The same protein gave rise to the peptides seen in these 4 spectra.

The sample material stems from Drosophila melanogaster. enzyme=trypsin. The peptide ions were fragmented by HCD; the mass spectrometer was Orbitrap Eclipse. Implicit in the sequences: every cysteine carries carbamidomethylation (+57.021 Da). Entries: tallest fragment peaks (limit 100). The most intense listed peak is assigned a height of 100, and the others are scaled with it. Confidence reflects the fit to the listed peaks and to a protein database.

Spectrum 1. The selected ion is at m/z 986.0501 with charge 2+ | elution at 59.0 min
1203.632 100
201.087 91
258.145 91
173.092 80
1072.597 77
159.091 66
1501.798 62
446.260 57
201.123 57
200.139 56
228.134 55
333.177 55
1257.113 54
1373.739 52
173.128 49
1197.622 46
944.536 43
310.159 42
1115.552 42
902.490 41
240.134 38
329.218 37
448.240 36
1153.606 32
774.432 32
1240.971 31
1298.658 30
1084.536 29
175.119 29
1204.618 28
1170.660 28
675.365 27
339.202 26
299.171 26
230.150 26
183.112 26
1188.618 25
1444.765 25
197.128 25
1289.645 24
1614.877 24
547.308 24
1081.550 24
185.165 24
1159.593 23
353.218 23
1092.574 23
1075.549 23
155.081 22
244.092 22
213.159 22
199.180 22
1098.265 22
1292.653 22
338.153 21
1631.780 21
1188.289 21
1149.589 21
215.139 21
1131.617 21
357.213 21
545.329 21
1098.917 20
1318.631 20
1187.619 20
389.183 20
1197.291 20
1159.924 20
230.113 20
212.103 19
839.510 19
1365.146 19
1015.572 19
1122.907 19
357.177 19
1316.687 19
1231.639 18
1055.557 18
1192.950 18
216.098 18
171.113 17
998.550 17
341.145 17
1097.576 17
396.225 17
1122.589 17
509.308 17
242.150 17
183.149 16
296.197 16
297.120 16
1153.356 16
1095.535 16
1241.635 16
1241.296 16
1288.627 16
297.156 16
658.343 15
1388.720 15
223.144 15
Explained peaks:
y4: 448.240
y5 +V: 547.308
y6 +Q: 675.365
y7 +V: 774.432
y9 +GI: 944.536
y10 +A: 1015.572
y11 +G: 1072.597
y12 +M: 1203.632
y14 +GL: 1373.739
y15 +A: 1444.765
y16 +G: 1501.798
y17 +L: 1614.877
b2 +TV: 201.123
b3 +G: 258.145
b4 +V: 357.213
y6-17: 658.343
y10-17: 998.550
y11-17: 1055.557
b2-18: 183.112
b3-18: 240.134
b4-18: 339.202
b6-18: 509.308
a2: 173.128
a3: 230.150
a4: 329.218
internal-LGA: 242.150
internal-LGAG: 299.171
Candidate sequences:
* TVGVLGAGLMGAGIVQVSVDK: 99%

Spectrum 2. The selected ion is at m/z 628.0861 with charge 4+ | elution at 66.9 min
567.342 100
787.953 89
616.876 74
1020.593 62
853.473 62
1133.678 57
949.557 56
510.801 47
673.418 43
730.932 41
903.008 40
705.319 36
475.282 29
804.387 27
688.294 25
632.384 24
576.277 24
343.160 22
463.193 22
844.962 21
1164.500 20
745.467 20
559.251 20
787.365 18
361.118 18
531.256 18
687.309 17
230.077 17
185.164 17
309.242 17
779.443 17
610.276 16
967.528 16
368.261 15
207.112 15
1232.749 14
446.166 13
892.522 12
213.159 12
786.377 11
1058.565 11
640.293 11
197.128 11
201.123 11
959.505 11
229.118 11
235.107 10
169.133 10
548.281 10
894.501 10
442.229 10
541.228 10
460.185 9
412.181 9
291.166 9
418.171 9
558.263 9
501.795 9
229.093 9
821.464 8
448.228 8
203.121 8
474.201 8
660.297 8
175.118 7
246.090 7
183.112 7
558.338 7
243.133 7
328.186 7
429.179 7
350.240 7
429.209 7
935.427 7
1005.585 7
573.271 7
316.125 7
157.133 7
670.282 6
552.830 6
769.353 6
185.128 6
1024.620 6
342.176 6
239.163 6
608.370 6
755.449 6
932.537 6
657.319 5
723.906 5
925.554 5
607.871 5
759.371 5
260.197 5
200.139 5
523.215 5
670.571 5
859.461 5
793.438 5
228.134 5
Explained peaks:
y3 +SGK: 291.166
y6 +GRK: 632.384
y7 +L: 745.467
y9 +GF: 949.557
y9^2: 475.282
y10 +A: 1020.593
y10^2: 510.801
y11 +L: 1133.678
y11^2: 567.342
y12 +V: 1232.749
y12^2: 616.876
y13^2 +L: 673.418
y14^2 +D: 730.932
y15^2 +N: 787.953
y16^2 +M: 853.473
y17^2 +V: 903.008
y18^2 +E: 967.528
b2 +FS: 235.107
b5 +GGN: 463.193
b6 +L: 576.277
b7 +E: 705.319
b8 +V: 804.387
b9 +M: 935.427
b11 +ND: 1164.500
y5-17: 558.338
y9-17: 932.537
y10-18^2: 501.795
y12-18^2: 607.871
y15-17^2: 779.443
y16-17^2: 844.962
y17-17^2: 894.501
b5-17: 446.166
b6-18: 558.263
b6-17: 559.251
b7-18: 687.309
b7-17: 688.294
b8-18: 786.377
b8-17: 787.365
a2: 207.112
a6: 548.281
internal-LA-28: 157.133
internal-LA: 185.128
internal-LV-28: 185.164
internal-NL-28: 200.139
internal-EV-28: 201.123
internal-LV: 213.159
internal-NL: 228.134
internal-GGN: 229.093
internal-EV: 229.118
internal-ND: 230.077
internal-LE: 243.133
internal-MN: 246.090
internal-SGGN: 316.125
internal-DLV: 328.186
internal-GGNL: 342.176
internal-NDL: 343.160
internal-MND: 361.118
internal-NDLV: 442.229
internal-VMND: 460.185
internal-EVMN: 474.201
y12-18^2 isotope: 608.370
Candidate sequences:
* FSGGNLEVMNDLVLAGFLGRKSGK: 99%

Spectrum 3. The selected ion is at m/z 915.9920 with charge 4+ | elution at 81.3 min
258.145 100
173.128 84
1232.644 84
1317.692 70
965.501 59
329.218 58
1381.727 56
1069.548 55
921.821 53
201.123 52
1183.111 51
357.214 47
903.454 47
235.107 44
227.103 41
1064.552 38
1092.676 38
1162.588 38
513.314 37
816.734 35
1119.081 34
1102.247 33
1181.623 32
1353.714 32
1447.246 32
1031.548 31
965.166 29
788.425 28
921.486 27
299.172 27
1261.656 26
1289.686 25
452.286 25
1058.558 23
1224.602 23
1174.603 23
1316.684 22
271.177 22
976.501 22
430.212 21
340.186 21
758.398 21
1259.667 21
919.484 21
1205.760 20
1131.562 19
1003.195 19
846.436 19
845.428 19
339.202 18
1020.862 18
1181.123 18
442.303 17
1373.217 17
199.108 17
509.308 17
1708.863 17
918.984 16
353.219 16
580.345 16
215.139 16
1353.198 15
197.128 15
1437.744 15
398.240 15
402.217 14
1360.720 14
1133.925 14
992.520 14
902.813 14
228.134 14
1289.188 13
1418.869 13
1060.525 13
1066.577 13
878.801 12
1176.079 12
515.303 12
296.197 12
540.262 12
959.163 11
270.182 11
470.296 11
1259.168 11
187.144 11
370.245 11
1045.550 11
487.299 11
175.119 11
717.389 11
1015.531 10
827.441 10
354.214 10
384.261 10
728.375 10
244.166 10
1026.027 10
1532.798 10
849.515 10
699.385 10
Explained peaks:
y1 +R: 175.119
y5: 487.299
y7 +TE: 717.389
y8 +A: 788.425
y9 +D: 903.454
y10 +K: 1031.548
y11 +M: 1162.588
y12 +V: 1261.656
y13 +V: 1360.720
y16 +GYQ: 1708.863
y17^2 +K: 918.984
y18^2 +D: 976.501
y19^2 +V: 1026.027
y20^2 +S: 1069.548
y21^2 +V: 1119.081
y22^2 +Q: 1183.111
y23^2 +V: 1232.644
y24^2 +I: 1289.188
y25^2 +G: 1317.692
y25^3: 878.801
y27^2 +GA: 1381.727
y27^3: 921.486
y28^2 +M: 1447.246
y28^3: 965.166
y31^3 +AGL: 1045.550
y32^3 +G: 1064.552
y33^3 +L: 1102.247
b2 +TV: 201.123
b3 +G: 258.145
b4 +V: 357.214
b5 +L: 470.296
y22-17^2: 1174.603
y27-17^2: 1373.217
b4-18: 339.202
b5-18: 452.286
b6-18: 509.308
b7-18: 580.345
b13-18: 1066.577
a2: 173.128
a4: 329.218
a5: 442.303
internal-VQ: 228.134
internal-GVL: 270.182
internal-LGAG: 299.172
internal-GIVQ: 398.240
y17^2 isotope: 919.484
y27^3 isotope: 921.821
y28^3 isotope: 965.501
y24^2 isotope: 1289.686
Candidate sequences:
* TVGVLGAGLMGAGIVQVSVDKGYQVVMKDATEAGLAR: 99%

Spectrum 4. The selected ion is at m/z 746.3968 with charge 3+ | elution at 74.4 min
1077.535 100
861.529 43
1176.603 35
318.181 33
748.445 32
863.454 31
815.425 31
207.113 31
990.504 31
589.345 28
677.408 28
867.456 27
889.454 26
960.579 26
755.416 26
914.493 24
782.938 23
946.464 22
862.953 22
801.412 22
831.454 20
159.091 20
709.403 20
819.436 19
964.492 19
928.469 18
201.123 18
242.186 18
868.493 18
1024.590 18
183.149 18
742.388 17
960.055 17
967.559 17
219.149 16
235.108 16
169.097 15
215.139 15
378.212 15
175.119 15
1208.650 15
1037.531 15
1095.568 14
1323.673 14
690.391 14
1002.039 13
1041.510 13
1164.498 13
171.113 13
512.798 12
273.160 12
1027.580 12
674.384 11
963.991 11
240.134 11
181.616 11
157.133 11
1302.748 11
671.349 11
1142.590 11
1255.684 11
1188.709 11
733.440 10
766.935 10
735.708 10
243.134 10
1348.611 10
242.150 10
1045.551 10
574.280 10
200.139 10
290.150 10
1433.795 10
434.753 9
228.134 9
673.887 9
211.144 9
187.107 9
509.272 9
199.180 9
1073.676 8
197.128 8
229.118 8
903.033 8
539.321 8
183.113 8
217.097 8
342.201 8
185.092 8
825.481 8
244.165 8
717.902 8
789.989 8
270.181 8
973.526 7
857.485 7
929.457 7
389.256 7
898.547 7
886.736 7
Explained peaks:
y6: 677.408
y7 +A: 748.445
y8 +L: 861.529
y10 +LV: 1073.676
y11 +D: 1188.709
y12 +N: 1302.748
y13 +M: 1433.795
y14^2 +V: 766.935
y15^2 +E: 831.454
y18^2 +GNL: 973.526
y19^2 +G: 1002.039
y20^2 +S: 1045.551
b2 +FS: 235.108
b11: 1164.498
b2-18: 217.097
b20-17^2: 1037.531
a2: 207.113
Candidate sequences:
* FSGGNLEVMNDLVLAGFLGRK: 99%
Looks chimeric with: SAKAASGDLIIIDLGSTLTNFK (3+), giving y4 509.272, b9 801.412, y8 867.456, b10 914.493, b11 1027.580, y10 1095.568, y11 1208.650, b13 1255.684

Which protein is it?
Trifunctional enzyme subunit alpha, mitochondrial (Mtpalpha, Q9V397).

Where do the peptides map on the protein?
TVGVLGAGLMGAGIVQVSVDK (375-395), TVGVLGAGLMGAGIVQVSVDKGYQVVMKDATEAGLAR (375-411), FSGGNLEVMNDLVLAGFLGRK (623-643), FSGGNLEVMNDLVLAGFLGRKSGK (623-646).

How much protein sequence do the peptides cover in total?
The coverage comes to 61 of 783 residues, or 8%.